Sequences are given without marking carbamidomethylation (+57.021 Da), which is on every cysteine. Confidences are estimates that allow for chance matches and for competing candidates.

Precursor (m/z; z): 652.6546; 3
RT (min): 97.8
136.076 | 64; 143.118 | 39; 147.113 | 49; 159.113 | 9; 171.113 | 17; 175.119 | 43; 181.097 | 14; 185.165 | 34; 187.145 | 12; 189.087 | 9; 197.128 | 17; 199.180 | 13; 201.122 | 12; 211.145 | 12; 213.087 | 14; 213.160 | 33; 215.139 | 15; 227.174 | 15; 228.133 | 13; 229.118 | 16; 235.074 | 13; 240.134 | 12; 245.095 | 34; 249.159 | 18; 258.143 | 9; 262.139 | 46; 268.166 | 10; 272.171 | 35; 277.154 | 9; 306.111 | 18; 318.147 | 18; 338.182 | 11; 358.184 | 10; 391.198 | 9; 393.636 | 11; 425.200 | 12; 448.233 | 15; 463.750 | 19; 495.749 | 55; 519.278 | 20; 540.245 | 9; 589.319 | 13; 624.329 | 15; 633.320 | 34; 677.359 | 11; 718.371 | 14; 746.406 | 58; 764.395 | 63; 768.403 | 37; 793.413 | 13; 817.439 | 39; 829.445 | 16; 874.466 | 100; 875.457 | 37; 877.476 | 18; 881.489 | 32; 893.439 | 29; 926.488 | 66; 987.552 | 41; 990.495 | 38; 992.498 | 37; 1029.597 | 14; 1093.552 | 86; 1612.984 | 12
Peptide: AVSM(ox)ALTEFPM(ox)LNASVDK - secure
Modifications: oxidation on M4 and oxidation on M11
Elemental formula: C84H138N20O29S2
Monoisotopic mass: 1954.9380 Da
Cleavages seen: 10 of 17
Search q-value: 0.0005
Residues whose order the peaks leave open: A1-V2, M4-F9, S15-V16
Peak assignments: 926.488 y9-CH4SO | 746.406 y7 | 495.749 y9^2+ | 147.113 y1 | 262.139 y2 | 143.118 a2 | 990.495 y9 | 633.320 y6 | 893.439 y8 | 519.278 y5 | 463.750 y9-CH4SO^2+ | 306.111 int(SM(ox)A) | 171.113 b2 | 829.445 y8-CH4SO | 448.233 y4 | 240.134 b3-H2O | 258.143 b3

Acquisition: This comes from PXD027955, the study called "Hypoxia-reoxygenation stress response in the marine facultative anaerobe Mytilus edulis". Taxon: Mytilus edulis. The sample: material: digestive gland mitochondria; extract: phosphoprotein enrichment; treatment: normoxic control. Protease used: trypsin. What were the spectra measured on? Q Exactive.